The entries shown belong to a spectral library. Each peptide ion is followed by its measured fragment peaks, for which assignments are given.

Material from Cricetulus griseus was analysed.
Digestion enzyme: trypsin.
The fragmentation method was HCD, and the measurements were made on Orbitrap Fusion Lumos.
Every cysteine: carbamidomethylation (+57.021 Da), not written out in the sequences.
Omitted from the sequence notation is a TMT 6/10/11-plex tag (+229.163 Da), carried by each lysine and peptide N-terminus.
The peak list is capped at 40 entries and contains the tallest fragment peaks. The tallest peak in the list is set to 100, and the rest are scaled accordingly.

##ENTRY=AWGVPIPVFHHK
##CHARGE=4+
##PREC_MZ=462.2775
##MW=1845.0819
169.133, int 15.5 <internal-VP-CO> | 178.257, int 4.9 | 178.263, int 12.8 | 183.149, int 28.1 <internal-PI-CO> | 197.128, int 18.1 <internal-VP> | 211.144, int 5.8 <internal-PI> | 215.139, int 4.5 | 230.170, int 37.1 <intact tag> | 257.139, int 9.4 <internal-FH-CO> | 257.171, int 13.9 <y2++>
268.108, int 3.9 | 273.212, int 7.0 <a1> | 275.125, int 4.1 <internal-HH> | 285.134, int 12.4 <internal-FH> | 301.207, int 21.4 <b1> | 325.700, int 21.3 <y3++> | 344.197, int 5.3 <internal-PVF> | 349.244, int 9.1 | 359.028, int 11.8 | 376.276, int 37.1 <y1>
377.239, int 12.2 | 399.234, int 10.0 <y4++> | 412.197, int 4.6 | 415.249, int 4.8 | 448.768, int 5.8 <y5++> | 453.260, int 6.3 | 459.291, int 7.1 <a2> | 481.255, int 6.3 <internal-PVFH> | 487.286, int 21.8 <b2> | 497.295, int 33.2 <y6++>
513.334, int 67.4 <y2> | 516.313, int 6.8 <a3> | 544.307, int 100.0 <b3> | 568.294, int 5.4 | 615.381, int 19.5 <a4> | 643.376, int 38.7 <b4> | 650.392, int 14.5 <y3> | 681.378, int 5.3 | 797.460, int 8.3 <y4> | 993.581, int 4.7 <y6>
Chance of being right: 0.99

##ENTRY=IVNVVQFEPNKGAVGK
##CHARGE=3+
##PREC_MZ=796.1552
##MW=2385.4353
178.259, int 20.2 | 214.119, int 9.1 <internal-VN> | 230.170, int 100.0 <intact tag> | 248.181, int 10.6 | 313.187, int 12.0 <internal-VNV> | 315.259, int 30.7 <a1> | 343.255, int 48.6 <b1> | 376.276, int 15.9 <y1> | 433.297, int 30.4 <y2> | 442.322, int 27.8 <b2>
509.345, int 9.4 <y6++> | 532.365, int 14.1 <y3> | 556.366, int 49.2 <b3> | 603.403, int 8.4 <y4> | 614.892, int 60.0 <y8++> | 627.439, int 17.3 <a4> | 655.434, int 48.6 <b4> | 660.424, int 21.5 <y5> | 679.414, int 7.4 <y9++> | 752.948, int 10.9 <y10++>
754.502, int 32.3 <b5> | 790.477, int 12.4 <prec-NH3+++> | 816.978, int 6.8 <y11++> | 866.511, int 13.4 <y12++> | 882.560, int 29.7 <b6> | 973.067, int 7.6 <y14++> | 1022.601, int 12.1 <y15++> | 1029.629, int 11.1 <b7> | 1070.646, int 9.0 | 1071.654, int 13.8
1073.660, int 11.1 | 1074.658, int 17.8 | 1108.151, int 6.4 | 1114.665, int 6.8 | 1115.163, int 15.4 | 1116.667, int 22.2 | 1158.671, int 20.6 <b8> | 1228.778, int 36.2 <y8> | 1357.822, int 8.0 <y9> | 1504.888, int 6.5 <y10>
Chance of being right: 0.99